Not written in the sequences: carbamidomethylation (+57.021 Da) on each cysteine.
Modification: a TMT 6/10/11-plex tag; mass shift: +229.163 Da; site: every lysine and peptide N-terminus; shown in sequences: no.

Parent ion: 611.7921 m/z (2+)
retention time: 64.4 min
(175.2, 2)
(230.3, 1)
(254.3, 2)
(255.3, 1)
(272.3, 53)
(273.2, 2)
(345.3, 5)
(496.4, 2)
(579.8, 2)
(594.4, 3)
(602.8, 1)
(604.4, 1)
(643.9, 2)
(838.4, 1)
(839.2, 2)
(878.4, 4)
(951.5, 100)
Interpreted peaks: 175.2 is y1 +R; 272.3 is y2 +P; 878.4 is y8; 345.3 is b1 +N[Deamidated]; 951.5 is b7
Rank 1: N[Deamidated]MMAASDPR
Probability: 98%
Modifications: deamidation on N1
Molecular formula: C46[13C]4H84N13[15N]O17S2
Matched intensity: 89%
Cleavages seen: 3 of 8
Measured neutral mass: 1221.570 Da
Residues whose order the peaks leave open: M2-D7

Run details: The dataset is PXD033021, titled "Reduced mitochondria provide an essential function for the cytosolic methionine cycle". Taxonomy: Paratrimastix pyriformis. Digestion protease: trypsin. The mass spectrometer used was Orbitrap Fusion, with CID as the fragmentation method. Fragments were measured at unit resolution, so match them within 0.5 m/z.